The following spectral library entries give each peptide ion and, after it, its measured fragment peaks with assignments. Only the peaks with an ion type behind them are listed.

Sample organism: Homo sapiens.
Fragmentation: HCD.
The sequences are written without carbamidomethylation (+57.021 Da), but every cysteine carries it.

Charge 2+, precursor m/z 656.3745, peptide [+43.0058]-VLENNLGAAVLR
143.081: 258 b1+
175.119: 217 y1+
185.164: 77 int(VL-CO)
213.160: 122 int(VL)
215.139: 127 int(LE-CO)
228.133: 73 int(NL)
243.133: 156 int(LE)
256.164: 294 b2+
285.154: 149 int(NLG)
288.202: 157 y2+
458.308: 216 y4+
529.352: 104 y5+
586.366: 999 y6+
699.454: 325 y7+
726.379: 64 b6+
813.494: 310 y8+
910.512: 141 y9-NH3+
927.538: 643 y9+
1039.561: 71 y10-NH3+
1056.590: 483 y10+
1152.631: 66 y11-NH3+
1169.665: 180 y11+
Posterior probability: 0.99